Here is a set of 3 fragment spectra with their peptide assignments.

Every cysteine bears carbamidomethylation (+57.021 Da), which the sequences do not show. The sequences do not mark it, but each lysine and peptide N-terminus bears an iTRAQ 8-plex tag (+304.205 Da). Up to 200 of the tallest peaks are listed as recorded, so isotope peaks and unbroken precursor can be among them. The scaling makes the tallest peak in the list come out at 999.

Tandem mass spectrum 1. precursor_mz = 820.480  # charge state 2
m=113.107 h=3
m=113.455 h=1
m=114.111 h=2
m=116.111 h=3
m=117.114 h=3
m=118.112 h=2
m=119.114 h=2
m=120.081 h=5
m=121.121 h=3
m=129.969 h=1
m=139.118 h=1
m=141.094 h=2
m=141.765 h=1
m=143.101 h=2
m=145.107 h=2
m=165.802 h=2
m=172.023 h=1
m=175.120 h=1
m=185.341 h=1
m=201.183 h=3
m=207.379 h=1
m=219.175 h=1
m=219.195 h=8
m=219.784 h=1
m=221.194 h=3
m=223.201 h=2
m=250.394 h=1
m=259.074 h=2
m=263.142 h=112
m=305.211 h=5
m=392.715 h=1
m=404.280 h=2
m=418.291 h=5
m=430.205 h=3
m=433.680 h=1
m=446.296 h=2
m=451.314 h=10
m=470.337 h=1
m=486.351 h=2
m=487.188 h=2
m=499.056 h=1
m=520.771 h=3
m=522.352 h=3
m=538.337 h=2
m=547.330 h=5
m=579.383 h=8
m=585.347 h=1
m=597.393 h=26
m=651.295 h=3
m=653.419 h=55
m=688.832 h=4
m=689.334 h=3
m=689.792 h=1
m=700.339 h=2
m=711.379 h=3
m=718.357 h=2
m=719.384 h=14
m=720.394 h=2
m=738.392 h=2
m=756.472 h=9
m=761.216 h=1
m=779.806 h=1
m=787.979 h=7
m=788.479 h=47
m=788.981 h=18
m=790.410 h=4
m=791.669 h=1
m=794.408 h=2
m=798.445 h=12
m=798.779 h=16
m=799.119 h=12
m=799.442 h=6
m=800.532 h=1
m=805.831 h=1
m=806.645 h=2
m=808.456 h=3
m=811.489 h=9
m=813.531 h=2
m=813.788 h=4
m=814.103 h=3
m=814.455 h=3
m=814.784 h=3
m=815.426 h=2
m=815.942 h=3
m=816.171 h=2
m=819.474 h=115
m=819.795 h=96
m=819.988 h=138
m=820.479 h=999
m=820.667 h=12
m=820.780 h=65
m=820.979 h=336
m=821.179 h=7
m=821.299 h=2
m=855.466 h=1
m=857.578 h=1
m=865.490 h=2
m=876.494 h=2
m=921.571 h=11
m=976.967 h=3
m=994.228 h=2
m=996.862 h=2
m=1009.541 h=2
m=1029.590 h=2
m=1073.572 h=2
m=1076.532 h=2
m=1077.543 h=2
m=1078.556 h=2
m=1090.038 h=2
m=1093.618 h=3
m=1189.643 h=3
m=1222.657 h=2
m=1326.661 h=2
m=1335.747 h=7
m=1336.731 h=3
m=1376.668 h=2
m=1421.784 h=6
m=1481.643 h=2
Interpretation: LEGDPLM[Oxidation]IK, probability 0.90
Bonds covered: 4 of 8 | Observed mass: 1638.945 Da
Peak annotations: 451.314 y1, 921.571 y5, 1093.618 y7, 1222.657 y8, 418.291 b1, 547.330 b2, 719.384 b4, 1189.643 b8, 788.479 precursor-CH4SO^2, 820.479 precursor^2, 305.211 tag ion, 113.107 tag reporter, 114.111 tag reporter, 116.111 tag reporter, 117.114 tag reporter, 118.112 tag reporter, 119.114 tag reporter, 121.121 tag reporter, 720.394 b4+i, 788.981 precursor-CH4SO^2+i, 820.979 precursor^2+i

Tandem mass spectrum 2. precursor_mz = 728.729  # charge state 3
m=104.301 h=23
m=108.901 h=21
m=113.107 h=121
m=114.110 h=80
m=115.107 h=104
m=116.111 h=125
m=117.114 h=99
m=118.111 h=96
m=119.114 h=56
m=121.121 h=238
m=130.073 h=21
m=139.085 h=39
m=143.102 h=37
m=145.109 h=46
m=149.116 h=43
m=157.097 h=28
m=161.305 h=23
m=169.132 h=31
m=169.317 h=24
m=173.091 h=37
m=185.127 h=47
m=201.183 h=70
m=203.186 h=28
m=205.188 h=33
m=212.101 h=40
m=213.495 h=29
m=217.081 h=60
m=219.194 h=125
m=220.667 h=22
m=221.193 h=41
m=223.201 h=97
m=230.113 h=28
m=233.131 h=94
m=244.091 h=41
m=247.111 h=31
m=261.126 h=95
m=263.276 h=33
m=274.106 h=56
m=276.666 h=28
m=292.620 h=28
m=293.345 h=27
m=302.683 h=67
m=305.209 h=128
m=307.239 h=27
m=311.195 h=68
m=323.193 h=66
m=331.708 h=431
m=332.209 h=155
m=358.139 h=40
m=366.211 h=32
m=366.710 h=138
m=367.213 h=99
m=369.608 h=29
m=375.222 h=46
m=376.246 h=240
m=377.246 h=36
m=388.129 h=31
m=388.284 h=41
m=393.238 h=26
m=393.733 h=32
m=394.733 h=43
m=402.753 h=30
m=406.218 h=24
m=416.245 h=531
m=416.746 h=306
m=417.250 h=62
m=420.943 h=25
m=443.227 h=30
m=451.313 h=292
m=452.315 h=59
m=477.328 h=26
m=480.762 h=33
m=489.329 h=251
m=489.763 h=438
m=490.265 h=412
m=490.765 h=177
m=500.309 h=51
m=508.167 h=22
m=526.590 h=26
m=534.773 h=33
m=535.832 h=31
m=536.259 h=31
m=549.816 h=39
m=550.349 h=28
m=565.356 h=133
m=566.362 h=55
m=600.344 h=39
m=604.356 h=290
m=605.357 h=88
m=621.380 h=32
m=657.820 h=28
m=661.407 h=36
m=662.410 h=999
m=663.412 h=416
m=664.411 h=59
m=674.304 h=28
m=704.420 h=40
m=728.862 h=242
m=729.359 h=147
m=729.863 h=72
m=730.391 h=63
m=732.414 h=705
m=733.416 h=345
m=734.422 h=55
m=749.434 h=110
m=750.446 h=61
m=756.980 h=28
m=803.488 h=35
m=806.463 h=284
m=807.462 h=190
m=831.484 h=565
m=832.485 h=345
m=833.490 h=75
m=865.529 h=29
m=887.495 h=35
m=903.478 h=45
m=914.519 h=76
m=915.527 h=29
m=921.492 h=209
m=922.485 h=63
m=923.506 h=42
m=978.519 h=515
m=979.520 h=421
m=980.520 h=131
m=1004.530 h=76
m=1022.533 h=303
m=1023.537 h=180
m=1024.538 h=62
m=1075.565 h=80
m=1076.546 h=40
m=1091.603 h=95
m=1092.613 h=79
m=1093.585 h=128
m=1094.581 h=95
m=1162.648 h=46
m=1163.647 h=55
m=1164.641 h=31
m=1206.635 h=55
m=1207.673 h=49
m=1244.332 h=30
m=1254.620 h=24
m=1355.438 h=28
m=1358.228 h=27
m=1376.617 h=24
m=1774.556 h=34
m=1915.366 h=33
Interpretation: AIDQVM[Oxidation]LATDGSPNK, probability 0.99
Bonds covered: 14 of 14 | Observed mass: 2183.165 Da
Peak annotations: 451.313 y1, 565.356 y2, 662.410 y3, 331.708 y3^2, 749.434 y4, 375.222 y4^2, 806.463 y5, 921.492 y6, 1022.533 y7, 1093.585 y8, 1206.635 y9, 376.246 b1, 489.329 b2, 604.356 b3, 732.414 b4, 831.484 b5, 978.519 b6, 1091.603 b7, 1162.648 b8, 323.193 y3-NH3^2, 366.710 y4-NH3^2, 394.733 y5-H2O^2, 903.478 y6-H2O, 1004.530 y7-H2O, 1075.565 y8-H2O, 1076.546 y8-NH3, 914.519 b6-CH4SO, 704.420 a4, 803.488 a5, 173.091 int AT, 185.127 int LA, 212.101 int PN, 217.081 int TD, 233.131 int M[Oxidation]L-CO, 244.091 int DQ, 247.111 int VM[Oxidation], 261.126 int M[Oxidation]L, 305.209 tag ion, 113.107 tag reporter, 114.110 tag reporter, 115.107 tag reporter, 116.111 tag reporter, 117.114 tag reporter, 118.111 tag reporter, 119.114 tag reporter, 121.121 tag reporter, 332.209 y3^2+i, 367.213 y4-NH3^2+i, 377.246 b1+i, 452.315 y1+i, 566.362 y2+i, 605.357 b3+i, 663.412 y3+i, 664.411 y3+2i, 733.416 b4+i, 734.422 b4+2i, 807.462 y5+i, 832.485 b5+i, 833.490 b5+2i, 915.527 b6-CH4SO+i, 979.520 b6+i, 980.520 b6+2i, 1023.537 y7+i, 1024.538 y7+2i, 1092.613 b7+i, 1094.581 y8+i, 1163.647 b8+i, 1164.641 b8+2i

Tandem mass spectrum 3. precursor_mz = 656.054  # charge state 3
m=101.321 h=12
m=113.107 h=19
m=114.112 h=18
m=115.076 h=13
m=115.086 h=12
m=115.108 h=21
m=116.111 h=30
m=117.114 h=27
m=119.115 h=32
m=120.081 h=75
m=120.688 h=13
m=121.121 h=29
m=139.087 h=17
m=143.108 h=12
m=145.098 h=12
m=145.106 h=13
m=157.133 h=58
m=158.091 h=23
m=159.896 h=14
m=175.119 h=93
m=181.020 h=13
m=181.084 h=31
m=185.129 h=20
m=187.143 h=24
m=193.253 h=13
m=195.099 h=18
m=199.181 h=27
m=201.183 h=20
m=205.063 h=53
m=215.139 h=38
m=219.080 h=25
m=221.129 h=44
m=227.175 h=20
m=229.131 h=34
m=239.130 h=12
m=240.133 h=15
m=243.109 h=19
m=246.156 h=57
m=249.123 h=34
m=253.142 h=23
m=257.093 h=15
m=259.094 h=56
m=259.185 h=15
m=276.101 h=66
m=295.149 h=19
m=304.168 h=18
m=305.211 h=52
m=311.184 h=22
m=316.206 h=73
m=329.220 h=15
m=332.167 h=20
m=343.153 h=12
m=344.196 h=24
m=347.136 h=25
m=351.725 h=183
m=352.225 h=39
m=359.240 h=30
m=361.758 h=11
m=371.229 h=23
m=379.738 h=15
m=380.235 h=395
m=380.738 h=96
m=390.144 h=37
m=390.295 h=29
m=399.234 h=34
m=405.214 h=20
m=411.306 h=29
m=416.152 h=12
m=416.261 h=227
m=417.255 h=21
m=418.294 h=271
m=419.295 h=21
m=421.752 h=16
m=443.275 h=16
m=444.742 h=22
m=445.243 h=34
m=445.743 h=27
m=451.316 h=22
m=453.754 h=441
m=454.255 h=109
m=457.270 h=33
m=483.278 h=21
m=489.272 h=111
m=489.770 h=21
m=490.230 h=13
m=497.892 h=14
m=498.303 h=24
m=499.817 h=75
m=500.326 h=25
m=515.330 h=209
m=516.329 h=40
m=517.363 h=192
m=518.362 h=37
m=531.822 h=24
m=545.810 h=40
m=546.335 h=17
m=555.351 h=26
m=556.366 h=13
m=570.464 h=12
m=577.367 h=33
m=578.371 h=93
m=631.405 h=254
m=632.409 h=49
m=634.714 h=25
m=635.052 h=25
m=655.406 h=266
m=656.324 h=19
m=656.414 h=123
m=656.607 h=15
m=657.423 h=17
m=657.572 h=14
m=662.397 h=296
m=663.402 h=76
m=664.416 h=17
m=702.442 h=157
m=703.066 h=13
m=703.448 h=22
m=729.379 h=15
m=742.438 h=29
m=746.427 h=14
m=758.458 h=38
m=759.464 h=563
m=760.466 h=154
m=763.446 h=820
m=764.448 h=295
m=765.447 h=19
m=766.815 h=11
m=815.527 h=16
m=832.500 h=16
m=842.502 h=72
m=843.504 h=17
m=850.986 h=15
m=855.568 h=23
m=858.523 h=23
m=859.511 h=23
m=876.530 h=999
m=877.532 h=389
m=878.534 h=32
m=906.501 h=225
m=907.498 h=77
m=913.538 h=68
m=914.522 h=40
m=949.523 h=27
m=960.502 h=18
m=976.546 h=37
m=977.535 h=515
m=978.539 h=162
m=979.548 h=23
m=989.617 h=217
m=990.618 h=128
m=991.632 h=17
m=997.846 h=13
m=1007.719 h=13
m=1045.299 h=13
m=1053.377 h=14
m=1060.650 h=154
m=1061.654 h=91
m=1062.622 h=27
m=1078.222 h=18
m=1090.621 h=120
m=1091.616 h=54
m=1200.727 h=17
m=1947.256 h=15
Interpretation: IVNAGM[Oxidation]AIITFVGLAR, probability 0.99
Bonds covered: 15 of 15 | Observed mass: 1965.140 Da
Peak annotations: 175.119 y1, 246.156 y2, 359.240 y3, 416.261 y4, 515.330 y5, 662.397 y6, 763.446 y7, 876.530 y8, 989.617 y9, 1060.650 y10, 418.294 b1, 517.363 b2, 631.405 b3, 702.442 b4, 759.464 b5, 906.501 b6, 977.535 b7, 1090.621 b8, 158.091 y1-NH3, 229.131 y2-NH3, 399.234 y4-NH3, 498.303 y5-NH3, 858.523 y8-H2O, 742.438 b5-NH3, 842.502 b6-CH4SO, 913.538 b7-CH4SO, 1062.622 a8, 157.133 int AI-CO, 185.129 int AI, 187.143 int IT-CO, 199.181 int II-CO, 205.063 int GM[Oxidation], 215.139 int IT, 219.080 int M[Oxidation]A, 221.129 int TF-CO, 227.175 int II, 243.109 int NAG, 249.123 int TF, 276.101 int AGM[Oxidation], 347.136 int AGM[Oxidation]A, 390.144 int NAGM[Oxidation], 405.214 int TFVG, 305.211 tag ion, 113.107 tag reporter, 114.112 tag reporter, 115.108 tag reporter, 116.111 tag reporter, 117.114 tag reporter, 119.115 tag reporter, 121.121 tag reporter, 419.295 b1+i, 516.329 y5+i, 518.362 b2+i, 632.409 b3+i, 663.402 y6+i, 703.448 b4+i, 760.466 b5+i, 764.448 y7+i, 765.447 y7+2i, 843.504 b6-CH4SO+i, 877.532 y8+i, 878.534 y8+2i, 907.498 b6+i, 978.539 b7+i, 979.548 b7+2i, 990.618 y9+i, 1061.654 y10+i, 1091.616 b8+i

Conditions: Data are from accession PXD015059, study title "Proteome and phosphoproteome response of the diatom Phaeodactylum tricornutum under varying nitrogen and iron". Organism of origin: Phaeodactylum tricornutum. The diatom Phaeodactylum tricornutum was grown under varying iron levels over a diel cycle, or under short-term nitrogen changes with different nitrogen sources. The proteome and phosphoproteome were profiled with iTRAQ labelling to find phosphorylation changes tied to nutrient status. The proteins underwent trypsin digestion. Instrument: LTQ Orbitrap Velos.